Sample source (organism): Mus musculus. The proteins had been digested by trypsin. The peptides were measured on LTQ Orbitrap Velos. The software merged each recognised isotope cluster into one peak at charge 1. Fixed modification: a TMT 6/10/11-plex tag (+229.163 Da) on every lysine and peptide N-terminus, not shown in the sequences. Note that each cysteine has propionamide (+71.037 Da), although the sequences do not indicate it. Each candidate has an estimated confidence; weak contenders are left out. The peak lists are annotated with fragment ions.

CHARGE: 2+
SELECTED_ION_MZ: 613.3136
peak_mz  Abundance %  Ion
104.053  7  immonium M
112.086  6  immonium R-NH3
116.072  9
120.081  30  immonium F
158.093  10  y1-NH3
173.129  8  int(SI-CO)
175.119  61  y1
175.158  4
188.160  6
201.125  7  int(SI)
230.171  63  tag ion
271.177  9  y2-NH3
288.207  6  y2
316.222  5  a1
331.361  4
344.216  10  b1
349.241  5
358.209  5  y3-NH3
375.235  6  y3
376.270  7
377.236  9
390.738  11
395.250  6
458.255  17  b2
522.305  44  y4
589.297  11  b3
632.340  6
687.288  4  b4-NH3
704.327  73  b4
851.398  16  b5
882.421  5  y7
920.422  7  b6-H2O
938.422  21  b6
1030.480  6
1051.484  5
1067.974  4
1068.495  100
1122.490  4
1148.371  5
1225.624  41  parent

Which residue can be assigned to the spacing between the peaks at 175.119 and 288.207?
The spacing of 113.088 matches leucine or isoleucine (L/I), whose residue mass is 113.084.

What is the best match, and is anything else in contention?
- NNMDFSIR: 0.99

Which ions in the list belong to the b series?
b1, b2, b3, b4, b5 and b6.

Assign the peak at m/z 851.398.
The ion at m/z 851.398 is b5, corresponding to the first 5 residues (NNMDF), charge 1+.

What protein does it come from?
Tyrosine-protein phosphatase non-receptor type substrate 1 (Sirpa, P97797), residues 100 to 107 (other genes whose proteins hold it: 3).